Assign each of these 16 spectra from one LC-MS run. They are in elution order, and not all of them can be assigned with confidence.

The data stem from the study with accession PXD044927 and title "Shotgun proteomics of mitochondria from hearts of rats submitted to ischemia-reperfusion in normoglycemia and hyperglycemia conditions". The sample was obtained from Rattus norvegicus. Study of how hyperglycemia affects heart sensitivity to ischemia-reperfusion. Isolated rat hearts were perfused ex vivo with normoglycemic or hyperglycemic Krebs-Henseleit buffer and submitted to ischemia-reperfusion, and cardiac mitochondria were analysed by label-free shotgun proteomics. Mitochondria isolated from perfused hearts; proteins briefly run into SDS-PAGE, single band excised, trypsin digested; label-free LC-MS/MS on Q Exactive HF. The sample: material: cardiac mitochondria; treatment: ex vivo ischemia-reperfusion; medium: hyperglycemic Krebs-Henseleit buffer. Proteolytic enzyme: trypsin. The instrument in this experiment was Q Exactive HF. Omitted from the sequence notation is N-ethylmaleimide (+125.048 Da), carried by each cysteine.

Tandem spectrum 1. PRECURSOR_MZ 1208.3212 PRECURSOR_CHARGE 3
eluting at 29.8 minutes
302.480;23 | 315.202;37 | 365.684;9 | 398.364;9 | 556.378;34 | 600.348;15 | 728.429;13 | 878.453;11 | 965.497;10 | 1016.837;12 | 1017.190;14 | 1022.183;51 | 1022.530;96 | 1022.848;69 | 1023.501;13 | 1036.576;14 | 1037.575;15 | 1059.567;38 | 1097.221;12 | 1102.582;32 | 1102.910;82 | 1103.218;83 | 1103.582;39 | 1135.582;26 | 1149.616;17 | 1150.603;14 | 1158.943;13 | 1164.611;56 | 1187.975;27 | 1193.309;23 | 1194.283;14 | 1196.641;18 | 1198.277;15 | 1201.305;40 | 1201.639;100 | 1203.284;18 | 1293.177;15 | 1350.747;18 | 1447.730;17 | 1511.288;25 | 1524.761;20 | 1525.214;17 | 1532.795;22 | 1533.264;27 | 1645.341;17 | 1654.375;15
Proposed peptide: VKTDRPLPENPYHSRPRPEPSPVIEGDLKPAK at M+3 (prob. 90%)
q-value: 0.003
Labelled peaks:
y3 315.202
y5 556.378
y7 728.429
y13 1350.747
b5 600.348
b9 1036.576
b10 1150.603
b17^2 1022.530
b19^2 1135.582
b27^2 1532.795
p-H2O^3 1201.305
p-NH3^3 1201.639
b9 iso1 1037.575

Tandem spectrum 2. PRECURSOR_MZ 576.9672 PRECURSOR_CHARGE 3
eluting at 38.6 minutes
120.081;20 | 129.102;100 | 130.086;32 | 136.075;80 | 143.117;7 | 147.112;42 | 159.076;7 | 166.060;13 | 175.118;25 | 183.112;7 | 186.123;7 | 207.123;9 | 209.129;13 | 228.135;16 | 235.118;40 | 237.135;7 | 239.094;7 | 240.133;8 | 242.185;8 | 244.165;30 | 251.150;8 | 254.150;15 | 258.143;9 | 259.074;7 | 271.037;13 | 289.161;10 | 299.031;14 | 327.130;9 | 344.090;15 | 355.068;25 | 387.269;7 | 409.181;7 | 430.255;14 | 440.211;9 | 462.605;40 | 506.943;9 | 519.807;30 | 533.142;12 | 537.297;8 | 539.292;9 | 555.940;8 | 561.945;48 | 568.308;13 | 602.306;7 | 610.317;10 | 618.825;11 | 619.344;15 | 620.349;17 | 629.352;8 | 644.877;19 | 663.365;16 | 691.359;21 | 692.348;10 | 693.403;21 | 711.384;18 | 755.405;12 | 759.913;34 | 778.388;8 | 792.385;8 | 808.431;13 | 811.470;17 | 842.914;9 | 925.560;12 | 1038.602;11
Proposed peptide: CDPHIGLLHR(me2)GTEK (prob. 35%)
Labelled peaks:
y1 147.112
y9 1038.602
y9^2 519.807
y11^2 644.877
y11^3 430.255
y12^2 693.403
y12^3 462.605
b2 344.090
y1-H2O 129.102
y1-NH3 130.086
y2-H2O 258.143

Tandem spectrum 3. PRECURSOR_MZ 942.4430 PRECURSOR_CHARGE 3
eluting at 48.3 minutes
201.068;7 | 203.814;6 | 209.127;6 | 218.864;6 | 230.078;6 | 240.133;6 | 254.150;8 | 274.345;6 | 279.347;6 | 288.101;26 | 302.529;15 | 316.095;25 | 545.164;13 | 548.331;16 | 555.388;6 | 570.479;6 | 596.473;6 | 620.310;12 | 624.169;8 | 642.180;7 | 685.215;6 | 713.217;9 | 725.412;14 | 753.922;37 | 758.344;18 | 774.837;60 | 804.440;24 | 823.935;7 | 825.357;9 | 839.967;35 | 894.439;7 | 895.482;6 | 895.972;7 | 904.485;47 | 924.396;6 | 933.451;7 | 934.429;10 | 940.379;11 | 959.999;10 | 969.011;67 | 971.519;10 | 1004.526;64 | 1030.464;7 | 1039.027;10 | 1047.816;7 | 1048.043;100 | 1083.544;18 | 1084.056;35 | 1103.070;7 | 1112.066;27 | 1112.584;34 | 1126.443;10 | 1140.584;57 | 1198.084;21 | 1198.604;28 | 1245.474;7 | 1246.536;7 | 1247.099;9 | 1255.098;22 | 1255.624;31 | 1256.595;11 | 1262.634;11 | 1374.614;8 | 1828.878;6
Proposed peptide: SCNN(deam)GGASAEEATGPGAEPIRGPSLVTR at M+1 (prob. 90%)
Labelled peaks:
y10^2 548.331
y14^2 725.412
y15^2 753.922
y16^2 804.440
y17^2 839.967
y18^2 904.485
y19^2 969.011
y20^2 1004.526
y21^2 1048.043
y22^2 1083.544
y23^2 1112.066
y24^2 1140.584
y25^2 1198.084
y26^2 1255.098
b2 316.095
b4 545.164
y18-H2O^2 895.482
y18-NH3^2 895.972
y19-H2O^2 959.999
y21-H2O^2 1039.027
y23-H2O^2 1103.070
b6-NH3 642.180
b7-NH3 713.217
a2 288.101
int. NN(deam) 230.078

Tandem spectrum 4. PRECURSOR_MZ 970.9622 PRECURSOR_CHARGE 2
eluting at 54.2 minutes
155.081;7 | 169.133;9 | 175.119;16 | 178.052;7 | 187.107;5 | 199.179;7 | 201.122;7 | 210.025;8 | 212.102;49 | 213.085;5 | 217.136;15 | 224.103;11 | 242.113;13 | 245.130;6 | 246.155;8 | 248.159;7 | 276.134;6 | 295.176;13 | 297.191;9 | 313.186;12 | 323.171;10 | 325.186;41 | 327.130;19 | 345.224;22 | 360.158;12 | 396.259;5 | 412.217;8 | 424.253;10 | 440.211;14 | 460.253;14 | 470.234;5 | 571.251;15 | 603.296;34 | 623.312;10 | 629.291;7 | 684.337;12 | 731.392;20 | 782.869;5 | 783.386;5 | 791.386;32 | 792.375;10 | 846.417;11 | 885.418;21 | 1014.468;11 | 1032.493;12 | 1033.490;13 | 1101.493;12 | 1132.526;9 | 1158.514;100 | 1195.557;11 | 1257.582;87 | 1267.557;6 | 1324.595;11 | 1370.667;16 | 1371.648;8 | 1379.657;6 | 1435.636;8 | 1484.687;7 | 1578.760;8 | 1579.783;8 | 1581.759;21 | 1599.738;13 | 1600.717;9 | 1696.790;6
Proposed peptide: GPSVFQEYWDKPEETK at M+1 (prob. 99%)
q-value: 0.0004
Labelled peaks:
y2 248.159
y5 603.296
y6 731.392
y7 846.417
y8 1032.493
y9 1195.557
y10 1324.595
y12 1599.738
b2 155.081
b3 242.113
y11-NH3 1435.636
b3-H2O 224.103
b4-H2O 323.171
b5-H2O 470.234
y8 iso1 1033.490

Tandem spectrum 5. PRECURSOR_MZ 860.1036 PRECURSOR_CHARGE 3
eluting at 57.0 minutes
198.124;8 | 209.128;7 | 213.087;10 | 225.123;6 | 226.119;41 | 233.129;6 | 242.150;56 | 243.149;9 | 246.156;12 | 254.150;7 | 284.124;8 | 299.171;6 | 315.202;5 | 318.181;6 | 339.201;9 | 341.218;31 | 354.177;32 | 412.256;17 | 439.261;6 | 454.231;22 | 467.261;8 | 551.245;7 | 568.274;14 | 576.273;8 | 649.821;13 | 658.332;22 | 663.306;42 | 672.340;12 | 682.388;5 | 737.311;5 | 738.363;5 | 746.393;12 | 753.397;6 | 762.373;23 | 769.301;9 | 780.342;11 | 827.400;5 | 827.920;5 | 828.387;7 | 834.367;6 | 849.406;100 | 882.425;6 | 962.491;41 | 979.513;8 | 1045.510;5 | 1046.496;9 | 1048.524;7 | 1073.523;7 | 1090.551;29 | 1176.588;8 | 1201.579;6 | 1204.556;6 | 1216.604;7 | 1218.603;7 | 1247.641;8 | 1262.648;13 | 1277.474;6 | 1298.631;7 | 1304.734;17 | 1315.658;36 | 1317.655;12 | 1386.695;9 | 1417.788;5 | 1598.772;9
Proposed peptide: IQVAPQLDNPDAPQQISVSNSEAR at M+1 (prob. 99%)
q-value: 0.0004
Labelled peaks:
y2 246.156
y5 576.273
y6 663.306
y7 762.373
y8 849.406
y9 962.491
y10 1090.551
y11 1218.603
y12 1315.658
y12^2 658.332
y13 1386.695
y15 1598.772
b2 242.150
b3 341.218
b4 412.256
b9 979.513
y10-NH3 1073.523
y11-NH3 1201.579
y12-NH3 1298.631
y12-NH3^2 649.821
b2-NH3 225.123
int. PQ-CO 198.124
int. PD 213.087
int. PQ 226.119
int. PDA 284.124
int. QVA 299.171
int. PQL 339.201
int. PQQ 354.177
int. PQLD 454.231
int. PQQI 467.261
int. PQLDN 568.274

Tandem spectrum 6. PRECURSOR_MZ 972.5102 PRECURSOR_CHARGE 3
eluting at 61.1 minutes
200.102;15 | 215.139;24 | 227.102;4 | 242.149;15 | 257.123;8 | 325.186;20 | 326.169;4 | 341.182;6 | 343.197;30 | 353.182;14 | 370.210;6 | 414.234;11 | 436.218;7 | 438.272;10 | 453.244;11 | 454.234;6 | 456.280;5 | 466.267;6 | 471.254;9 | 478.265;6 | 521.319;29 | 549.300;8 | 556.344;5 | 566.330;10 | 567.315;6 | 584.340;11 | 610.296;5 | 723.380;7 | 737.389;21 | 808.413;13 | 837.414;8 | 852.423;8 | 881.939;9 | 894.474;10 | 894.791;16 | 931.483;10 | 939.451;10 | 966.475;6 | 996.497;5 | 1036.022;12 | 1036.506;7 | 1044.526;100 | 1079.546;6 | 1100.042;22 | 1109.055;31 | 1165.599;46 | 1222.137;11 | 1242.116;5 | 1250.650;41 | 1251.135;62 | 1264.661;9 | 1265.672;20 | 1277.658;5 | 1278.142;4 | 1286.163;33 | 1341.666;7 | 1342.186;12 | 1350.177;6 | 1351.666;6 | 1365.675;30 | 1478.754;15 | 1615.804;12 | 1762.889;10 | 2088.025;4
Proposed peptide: TLQAGLLEPEVFHLNPSKSDTDAFKR at M+2 (prob. 99%)
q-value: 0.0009
Labelled peaks:
y4 521.319
y6 737.389
y7 852.423
y8 939.451
y12 1365.675
y13 1478.754
y14 1615.804
y14^2 808.413
y15 1762.889
y15^2 881.939
y16^2 931.483
y18 2088.025
y18^2 1044.526
y19^2 1109.055
y20^2 1165.599
y21^2 1222.137
y22^2 1250.650
y23^2 1286.163
y24^2 1350.177
b2 215.139
b3 343.197
b4 414.234
b5 471.254
b6 584.340
y18-NH3^2 1036.022
y19-H2O^2 1100.042
y22-NH3^2 1242.116
y23-NH3^2 1277.658
y24-NH3^2 1341.666
b3-H2O 325.186
b3-NH3 326.169
b5-H2O 453.244
b5-NH3 454.234
b6-H2O 566.330
b6-NH3 567.315
a6 556.344
int. QA 200.102
int. EP 227.102
int. LQ 242.149
int. QAG 257.123
int. LQAG 370.210
int. PEVFH 610.296
int. PEVFHL 723.380

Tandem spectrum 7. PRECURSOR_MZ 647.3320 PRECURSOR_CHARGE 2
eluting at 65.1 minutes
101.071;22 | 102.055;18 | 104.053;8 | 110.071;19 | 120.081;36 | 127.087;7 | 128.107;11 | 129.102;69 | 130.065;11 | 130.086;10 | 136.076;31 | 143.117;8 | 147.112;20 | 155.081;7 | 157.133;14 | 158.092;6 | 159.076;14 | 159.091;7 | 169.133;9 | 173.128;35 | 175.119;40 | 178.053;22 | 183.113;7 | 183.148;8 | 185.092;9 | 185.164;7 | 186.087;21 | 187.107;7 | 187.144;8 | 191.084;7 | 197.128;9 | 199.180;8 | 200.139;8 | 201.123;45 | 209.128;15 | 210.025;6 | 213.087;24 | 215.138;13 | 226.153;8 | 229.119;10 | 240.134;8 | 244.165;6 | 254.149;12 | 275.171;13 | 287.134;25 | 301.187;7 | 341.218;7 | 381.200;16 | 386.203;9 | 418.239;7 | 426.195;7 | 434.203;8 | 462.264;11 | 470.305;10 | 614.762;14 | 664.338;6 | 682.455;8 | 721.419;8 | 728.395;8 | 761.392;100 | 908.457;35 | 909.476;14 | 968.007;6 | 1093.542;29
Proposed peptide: VTGQFPW(ox)SSLR (prob. 75%)
Labelled peaks:
y1 175.119
y4 462.264
y5 664.338
y6 761.392
y6^2 381.200
y7 908.457
y9 1093.542
b2 201.123
b4 386.203
y1-NH3 158.092
b2-H2O 183.113
b3-H2O 240.134
a2 173.128
int. TGQ 287.134
int. TGQF 434.203
Q immonium 101.071
F immonium 120.081
W immonium 159.091

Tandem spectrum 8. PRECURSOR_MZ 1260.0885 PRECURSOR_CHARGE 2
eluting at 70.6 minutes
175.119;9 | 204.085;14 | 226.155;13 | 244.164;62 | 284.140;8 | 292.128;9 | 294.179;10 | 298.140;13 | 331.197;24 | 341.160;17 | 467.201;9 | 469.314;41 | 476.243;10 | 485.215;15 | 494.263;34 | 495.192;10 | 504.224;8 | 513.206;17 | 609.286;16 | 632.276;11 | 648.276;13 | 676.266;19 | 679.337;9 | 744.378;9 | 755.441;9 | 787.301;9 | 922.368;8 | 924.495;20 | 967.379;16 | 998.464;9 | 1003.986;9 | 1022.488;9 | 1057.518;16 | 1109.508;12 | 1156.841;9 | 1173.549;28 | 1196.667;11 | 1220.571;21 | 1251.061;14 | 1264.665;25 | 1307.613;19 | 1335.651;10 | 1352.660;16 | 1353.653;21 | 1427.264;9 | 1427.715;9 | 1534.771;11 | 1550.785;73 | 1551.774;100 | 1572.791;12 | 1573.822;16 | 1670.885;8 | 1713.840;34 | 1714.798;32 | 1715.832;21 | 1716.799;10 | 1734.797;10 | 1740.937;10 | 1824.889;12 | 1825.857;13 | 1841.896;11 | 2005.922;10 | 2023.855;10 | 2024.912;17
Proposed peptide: GDGPWYQYPTPEKEFIDYSPK at M+2 (prob. 98%)
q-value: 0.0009
Labelled peaks:
y2 244.164
y3 331.197
y4 494.263
y5 609.286
y8 998.464
y11 1352.660
y13 1550.785
y14 1713.840
y15 1841.896
b5 513.206
b6 676.266
b8 967.379
y2-H2O 226.155
y4-H2O 476.243
y11-NH3 1335.651
y15-NH3 1824.889
b5-H2O 495.192
b7-NH3 787.301
b17-H2O 2005.922
a5 485.215
a6 648.276
int. GPW 341.160
int. GPWY 504.224
y11 iso1 1353.653

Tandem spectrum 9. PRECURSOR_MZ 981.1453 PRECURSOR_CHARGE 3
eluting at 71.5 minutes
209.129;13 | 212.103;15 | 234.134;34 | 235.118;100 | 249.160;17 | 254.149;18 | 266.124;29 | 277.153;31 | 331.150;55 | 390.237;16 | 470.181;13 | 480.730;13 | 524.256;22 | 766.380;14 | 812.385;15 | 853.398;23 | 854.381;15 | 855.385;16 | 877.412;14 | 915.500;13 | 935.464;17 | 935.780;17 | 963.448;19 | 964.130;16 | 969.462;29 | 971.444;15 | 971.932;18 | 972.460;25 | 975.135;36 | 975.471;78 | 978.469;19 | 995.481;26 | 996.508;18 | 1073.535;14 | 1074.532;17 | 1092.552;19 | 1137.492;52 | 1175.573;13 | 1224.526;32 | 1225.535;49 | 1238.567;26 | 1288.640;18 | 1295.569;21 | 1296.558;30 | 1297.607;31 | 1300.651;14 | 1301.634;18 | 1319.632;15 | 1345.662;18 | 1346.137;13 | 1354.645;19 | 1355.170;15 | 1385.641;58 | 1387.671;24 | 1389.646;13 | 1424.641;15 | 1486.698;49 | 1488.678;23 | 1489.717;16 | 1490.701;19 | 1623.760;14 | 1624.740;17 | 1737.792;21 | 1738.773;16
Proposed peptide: HPNGTQETILLNHTFNETQIEW(ox)FR (prob. 40%)
Labelled peaks:
y3 524.256
y5 766.380
y7 995.481
y9 1238.567
y10 1385.641
y11 1486.698
y12 1623.760
y12^2 812.385
y13 1737.792
b2 235.118
b9 978.469
y6-NH3 877.412
y21-NH3^2 1288.640
y22-NH3^2 1345.662
b3-H2O 331.150
b9-H2O^2 480.730
b10-H2O 1073.535
b10-NH3 1074.532
b12-H2O 1300.651
b12-NH3 1301.634
p-H2O^3 975.135
p-NH3^3 975.471
int. PN 212.103

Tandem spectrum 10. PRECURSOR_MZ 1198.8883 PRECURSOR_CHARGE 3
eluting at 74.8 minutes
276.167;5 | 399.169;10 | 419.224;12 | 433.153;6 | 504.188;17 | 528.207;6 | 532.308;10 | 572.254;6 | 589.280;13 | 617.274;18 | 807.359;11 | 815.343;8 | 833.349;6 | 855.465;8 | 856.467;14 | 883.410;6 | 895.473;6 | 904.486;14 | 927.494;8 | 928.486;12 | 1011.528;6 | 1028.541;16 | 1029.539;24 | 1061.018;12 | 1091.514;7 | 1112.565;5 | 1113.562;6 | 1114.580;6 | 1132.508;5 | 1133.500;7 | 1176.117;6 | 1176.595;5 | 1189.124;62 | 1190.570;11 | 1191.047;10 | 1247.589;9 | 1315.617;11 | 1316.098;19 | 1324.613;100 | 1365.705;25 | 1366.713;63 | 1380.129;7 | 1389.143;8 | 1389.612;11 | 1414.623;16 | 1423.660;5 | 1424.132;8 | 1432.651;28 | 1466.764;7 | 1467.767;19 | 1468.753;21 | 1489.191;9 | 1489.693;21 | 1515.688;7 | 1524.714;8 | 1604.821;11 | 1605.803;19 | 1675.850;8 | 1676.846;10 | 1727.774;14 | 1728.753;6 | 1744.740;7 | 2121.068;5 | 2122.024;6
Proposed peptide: IGCFALSEPGNGSDAGAASTTAREEGDSWVLNGTK at M+1 (prob. 90%)
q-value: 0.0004
Labelled peaks:
y4 419.224
y5 532.308
y8 904.486
y21^2 1061.018
y24^2 1190.570
y25^2 1247.589
y27^2 1324.613
y28^2 1389.143
y29^2 1432.651
y30^2 1489.191
y31^2 1524.714
b3 399.169
b5 617.274
y27-H2O^2 1315.617
y27-NH3^2 1316.098
y28-H2O^2 1380.129
y29-H2O^2 1423.660
y29-NH3^2 1424.132
y31-H2O^2 1515.688
a5 589.280
int. GCF 433.153
int. GCFA 504.188
int. PGNGSD 528.207
y30^2 iso1 1489.693

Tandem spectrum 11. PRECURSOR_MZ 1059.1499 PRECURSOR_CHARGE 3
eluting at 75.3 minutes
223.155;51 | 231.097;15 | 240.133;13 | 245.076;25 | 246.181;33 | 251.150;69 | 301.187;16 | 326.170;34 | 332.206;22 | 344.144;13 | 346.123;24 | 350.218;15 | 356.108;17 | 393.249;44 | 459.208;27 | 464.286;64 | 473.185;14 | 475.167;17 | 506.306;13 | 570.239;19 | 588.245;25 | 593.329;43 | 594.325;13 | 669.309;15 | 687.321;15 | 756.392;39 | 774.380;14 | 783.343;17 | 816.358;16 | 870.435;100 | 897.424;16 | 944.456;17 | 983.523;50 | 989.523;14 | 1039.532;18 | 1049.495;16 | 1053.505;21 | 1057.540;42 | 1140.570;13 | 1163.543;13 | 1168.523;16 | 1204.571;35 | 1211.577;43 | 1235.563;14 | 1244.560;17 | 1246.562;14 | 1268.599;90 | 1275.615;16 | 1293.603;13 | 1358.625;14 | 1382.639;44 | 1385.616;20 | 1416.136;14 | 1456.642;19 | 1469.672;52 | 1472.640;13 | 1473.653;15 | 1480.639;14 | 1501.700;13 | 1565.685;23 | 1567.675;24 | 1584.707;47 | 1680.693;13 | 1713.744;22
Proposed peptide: LTEDEVEKLM(ox)AGQEDSNGCINYEAFVK at M+2 (prob. 90%) or LTEDEVEKLM(ox)AGQ(deam)EDSNGCINYEAFVK at M+1 (prob. 5%)
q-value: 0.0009
Labelled peaks (first sequence):
y2 246.181
y3 393.249
y4 464.286
y5 593.329
y6 756.392
y7 870.435
y8 983.523
y9 1211.577
y10 1268.599
y11 1382.639
y12 1469.672
y13 1584.707
y14 1713.744
y22^2 1293.603
b4 459.208
b5 588.245
b6 687.321
b7 816.358
b8 944.456
b9 1057.540
b10 1204.571
b11 1275.615
y13-NH3 1567.675
b3-H2O 326.170
b5-H2O 570.239
b6-H2O 669.309
b9-H2O 1039.532
b10-CH4SO 1140.570
int. TE 231.097
int. ED 245.076
int. DEV 344.144
int. TED 346.123
int. EDEV 473.185
int. TEDE 475.167

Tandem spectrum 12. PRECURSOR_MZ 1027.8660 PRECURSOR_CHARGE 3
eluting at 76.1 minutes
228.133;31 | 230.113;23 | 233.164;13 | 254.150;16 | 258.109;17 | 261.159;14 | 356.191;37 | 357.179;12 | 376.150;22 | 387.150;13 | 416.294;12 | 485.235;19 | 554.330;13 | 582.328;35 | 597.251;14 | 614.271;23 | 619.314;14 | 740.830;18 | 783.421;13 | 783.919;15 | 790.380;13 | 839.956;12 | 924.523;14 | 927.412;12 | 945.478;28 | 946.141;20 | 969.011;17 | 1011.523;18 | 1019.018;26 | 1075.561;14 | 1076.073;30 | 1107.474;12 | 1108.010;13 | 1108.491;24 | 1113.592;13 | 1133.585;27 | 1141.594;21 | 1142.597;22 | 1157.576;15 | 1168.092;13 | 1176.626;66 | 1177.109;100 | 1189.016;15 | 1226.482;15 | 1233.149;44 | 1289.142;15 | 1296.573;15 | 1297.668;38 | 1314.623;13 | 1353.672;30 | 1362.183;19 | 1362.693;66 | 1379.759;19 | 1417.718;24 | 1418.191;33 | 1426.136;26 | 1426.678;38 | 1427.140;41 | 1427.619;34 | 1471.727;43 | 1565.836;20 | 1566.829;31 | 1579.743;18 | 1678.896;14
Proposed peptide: NLQEEISDLTEQLGEGGKNVHELEKIR at M+3 (prob. 90%)
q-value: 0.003
Labelled peaks:
y3 416.294
y7 924.523
y12 1379.759
y14 1565.836
y14^2 783.421
y15 1678.896
y15^2 839.956
y18^2 1019.018
y19^2 1075.561
y21^2 1176.626
y22^2 1233.149
y23^2 1297.668
y24^2 1362.183
b2 228.133
b3 356.191
b4 485.235
b5 614.271
y21-NH3^2 1168.092
y23-NH3^2 1289.142
y24-NH3^2 1353.672
y25-NH3^2 1417.718
b5-NH3 597.251
int. QEE 387.150
y14^2 iso1 783.919
y24^2 iso1 1362.693
y14 iso1 1566.829

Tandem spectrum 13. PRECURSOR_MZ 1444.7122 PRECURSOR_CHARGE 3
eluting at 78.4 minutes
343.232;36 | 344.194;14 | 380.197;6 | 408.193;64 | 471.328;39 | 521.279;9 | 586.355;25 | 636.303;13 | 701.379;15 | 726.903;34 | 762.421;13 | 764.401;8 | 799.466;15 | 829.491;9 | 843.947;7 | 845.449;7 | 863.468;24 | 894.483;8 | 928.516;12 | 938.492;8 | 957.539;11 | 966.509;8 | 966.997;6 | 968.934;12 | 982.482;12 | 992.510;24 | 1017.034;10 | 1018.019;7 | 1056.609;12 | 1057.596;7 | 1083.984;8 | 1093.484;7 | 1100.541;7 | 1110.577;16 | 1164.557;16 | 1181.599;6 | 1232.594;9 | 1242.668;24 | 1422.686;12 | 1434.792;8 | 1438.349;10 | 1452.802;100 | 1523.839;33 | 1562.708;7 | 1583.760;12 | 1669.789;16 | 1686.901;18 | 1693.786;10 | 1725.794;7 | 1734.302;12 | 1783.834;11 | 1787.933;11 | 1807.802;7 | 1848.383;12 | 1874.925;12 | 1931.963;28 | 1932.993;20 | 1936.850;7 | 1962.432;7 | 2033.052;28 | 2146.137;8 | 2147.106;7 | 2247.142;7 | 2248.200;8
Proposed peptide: M(ox)FILDKVEGDTCSLNEFTITGSTYAPIGEVQKDDKPVK at M+2 (prob. 99%)
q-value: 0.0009
Labelled peaks:
y3 343.232
y4 471.328
y5 586.355
y6 701.379
y8 957.539
y9 1056.609
y11 1242.668
y13 1452.802
y13^2 726.903
y14 1523.839
y14^2 762.421
y15 1686.901
y15^2 843.947
y16 1787.933
y16^2 894.483
y18^2 966.509
y19 2033.052
y19^2 1017.034
y20 2146.137
y28^2 1583.760
y30^2 1669.789
y31^2 1734.302
y32^2 1783.834
b3 408.193
b4 521.279
b5 636.303
b6 764.401
b7 863.468
b8 992.510
b10 1164.557
b14 1693.786
b15 1807.802
b16 1936.850
b16^2 968.934
y13-H2O 1434.792
y31-NH3^2 1725.794
b3-CH4SO 344.194
b7-CH4SO 799.466
b7-H2O 845.449
b8-CH4SO 928.516
b13-H2O 1562.708
b18-H2O^2 1083.984
a3 380.197
p-NH3^3 1438.349

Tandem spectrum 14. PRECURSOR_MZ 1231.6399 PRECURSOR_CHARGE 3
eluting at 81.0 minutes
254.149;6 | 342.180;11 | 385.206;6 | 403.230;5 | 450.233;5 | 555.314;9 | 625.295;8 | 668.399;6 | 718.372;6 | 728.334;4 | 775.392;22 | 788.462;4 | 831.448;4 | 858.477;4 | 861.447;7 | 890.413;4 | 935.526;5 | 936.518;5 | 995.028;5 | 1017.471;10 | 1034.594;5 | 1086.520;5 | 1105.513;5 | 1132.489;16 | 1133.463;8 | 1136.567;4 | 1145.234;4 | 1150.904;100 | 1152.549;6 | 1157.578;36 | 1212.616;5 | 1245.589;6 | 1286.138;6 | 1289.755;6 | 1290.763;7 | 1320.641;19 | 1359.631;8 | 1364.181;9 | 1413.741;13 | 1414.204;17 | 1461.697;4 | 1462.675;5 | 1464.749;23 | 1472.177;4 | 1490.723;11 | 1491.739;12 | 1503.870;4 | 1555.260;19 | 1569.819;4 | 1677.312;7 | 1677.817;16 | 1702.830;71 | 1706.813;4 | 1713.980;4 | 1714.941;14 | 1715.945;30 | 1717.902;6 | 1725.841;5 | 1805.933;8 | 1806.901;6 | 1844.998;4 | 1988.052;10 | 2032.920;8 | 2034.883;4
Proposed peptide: LKPPFPADVGVFGCPTTVANVETVAVSPTICRR at M+1 (prob. 60%)
Labelled peaks:
y21^2 1212.616
y22^2 1286.138
y24^2 1364.181
y25^2 1413.741
y28^2 1555.260
y30^2 1677.312
y31^2 1725.841
y31^3 1150.904
y30^2 iso1 1677.817

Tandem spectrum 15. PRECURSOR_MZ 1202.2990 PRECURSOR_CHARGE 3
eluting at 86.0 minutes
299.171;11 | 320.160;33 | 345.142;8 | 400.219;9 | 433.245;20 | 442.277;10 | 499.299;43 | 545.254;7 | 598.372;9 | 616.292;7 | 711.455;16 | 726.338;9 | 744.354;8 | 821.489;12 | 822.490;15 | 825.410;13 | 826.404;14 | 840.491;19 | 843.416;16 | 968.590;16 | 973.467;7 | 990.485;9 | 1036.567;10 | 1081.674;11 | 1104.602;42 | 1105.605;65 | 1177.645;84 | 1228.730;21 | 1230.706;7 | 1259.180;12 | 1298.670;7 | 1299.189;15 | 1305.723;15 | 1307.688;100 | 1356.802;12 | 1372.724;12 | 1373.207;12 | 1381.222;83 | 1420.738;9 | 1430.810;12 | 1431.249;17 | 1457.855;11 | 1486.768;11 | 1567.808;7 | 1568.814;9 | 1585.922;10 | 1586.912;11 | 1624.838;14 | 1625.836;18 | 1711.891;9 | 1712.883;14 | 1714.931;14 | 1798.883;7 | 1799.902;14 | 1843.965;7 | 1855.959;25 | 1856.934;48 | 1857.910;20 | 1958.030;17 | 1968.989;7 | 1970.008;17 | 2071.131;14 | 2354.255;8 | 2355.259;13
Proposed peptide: GQLTTDQVFPYPSVLNEEQTQFLKELVGPVAR at M+1 (prob. 99%)
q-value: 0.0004
Labelled peaks:
y4 442.277
y5 499.299
y6 598.372
y7 711.455
y8 840.491
y9 968.590
y10 1081.674
y11 1228.730
y12 1356.802
y13 1457.855
y14 1585.922
y15 1714.931
y16 1843.965
y17 1958.030
y18 2071.131
y21 2354.255
y21^2 1177.645
y22^2 1259.180
y23^2 1307.688
y24^2 1381.222
b3 299.171
b4 400.219
b6 616.292
b7 744.354
b8 843.416
b9 990.485
y8-H2O 822.490
y23-H2O^2 1298.670
y23-NH3^2 1299.189
y24-NH3^2 1372.724
b7-H2O 726.338
b8-H2O 825.410
b8-NH3 826.404
b9-NH3 973.467
int. TDQ 345.142
y21 iso1 2355.259

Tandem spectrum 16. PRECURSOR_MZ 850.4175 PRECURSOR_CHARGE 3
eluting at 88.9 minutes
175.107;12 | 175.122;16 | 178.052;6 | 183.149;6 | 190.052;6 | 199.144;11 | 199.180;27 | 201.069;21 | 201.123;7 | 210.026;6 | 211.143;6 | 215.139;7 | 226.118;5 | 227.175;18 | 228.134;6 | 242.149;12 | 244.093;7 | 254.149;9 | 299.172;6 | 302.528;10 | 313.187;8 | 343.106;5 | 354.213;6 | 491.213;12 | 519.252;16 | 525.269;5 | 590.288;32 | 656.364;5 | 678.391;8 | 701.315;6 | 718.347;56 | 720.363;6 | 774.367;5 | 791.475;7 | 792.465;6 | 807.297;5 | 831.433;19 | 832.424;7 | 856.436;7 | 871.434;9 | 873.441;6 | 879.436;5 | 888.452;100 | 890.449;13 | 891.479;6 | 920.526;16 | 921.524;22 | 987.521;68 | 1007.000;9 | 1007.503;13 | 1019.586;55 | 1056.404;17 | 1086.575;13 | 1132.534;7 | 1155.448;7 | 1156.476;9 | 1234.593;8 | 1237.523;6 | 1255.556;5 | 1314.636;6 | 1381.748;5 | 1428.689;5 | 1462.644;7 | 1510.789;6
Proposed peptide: LLGDASVSFTENCVVGIQANTER at M+1 (prob. 99%)
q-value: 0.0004
Labelled peaks:
y4 519.252
y5 590.288
y6 718.347
y7 831.433
y8 888.452
y9 987.521
y11 1314.636
y12 1428.689
b2 227.175
b7 656.364
b12 1234.593
b13 1462.644
y6-NH3 701.315
a2 199.180
int. VV 199.144
int. IQ 242.149
int. EN 244.093
int. GIQ 299.172
int. IQA 313.187
int. NC 343.106